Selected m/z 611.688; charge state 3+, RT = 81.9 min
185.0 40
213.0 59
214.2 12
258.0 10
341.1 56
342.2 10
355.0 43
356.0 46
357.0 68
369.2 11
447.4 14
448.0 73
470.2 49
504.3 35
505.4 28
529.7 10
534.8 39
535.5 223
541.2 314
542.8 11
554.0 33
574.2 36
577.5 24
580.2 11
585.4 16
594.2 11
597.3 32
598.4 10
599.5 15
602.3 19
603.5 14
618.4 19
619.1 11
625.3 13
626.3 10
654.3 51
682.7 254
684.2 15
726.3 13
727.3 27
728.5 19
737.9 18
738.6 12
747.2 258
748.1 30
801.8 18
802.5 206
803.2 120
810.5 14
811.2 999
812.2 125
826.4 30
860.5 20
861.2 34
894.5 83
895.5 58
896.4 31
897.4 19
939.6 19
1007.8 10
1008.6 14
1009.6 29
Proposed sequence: LVQEGAEVLPIVTHTVK
ID confidence: near certain
Mods: none; Molecular formula: C83H141N21O25; Intensity explained: 59%; Cleavages seen: 7 of 16; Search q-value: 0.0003; Protein's organism: Thermaerobacillus caldiproteolyticus
Ions assigned: 185.0 -> a2, 213.0 -> b2, 341.1 -> b3, 448.0 -> y8^2+, 504.3 -> y9^2+, 541.2 -> y15^3+, 554.0 -> y10^2+, 682.7 -> y13^2+, 727.3 -> b7, 747.2 -> y14^2+, 811.2 -> y15^2+, 826.4 -> b8, 860.5 -> y16^2+, 894.5 -> y8, 895.5 -> y8 iso1

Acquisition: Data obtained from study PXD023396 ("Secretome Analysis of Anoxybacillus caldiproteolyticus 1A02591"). The sample derives from Thermaerobacillus caldiproteolyticus. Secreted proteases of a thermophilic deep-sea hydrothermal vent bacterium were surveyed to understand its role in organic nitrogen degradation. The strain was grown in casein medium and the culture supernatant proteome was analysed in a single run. Sample conditions: strain: 1A02591; material: culture supernatant (secretome); medium: casein medium (0.3% casein, 0.2% yeast extract, artificial seawater, pH 7.5); time: 12 h growth at 55°C; extract: TCA/acetone precipitated proteins, trypsin digest; genome: JAEILW000000000. Proteins were subjected to digestion with trypsin. The measurements used LTQ Orbitrap Elite as the mass spectrometer and CID for fragmentation. Fragments were measured at unit resolution, so match them within 0.5 m/z.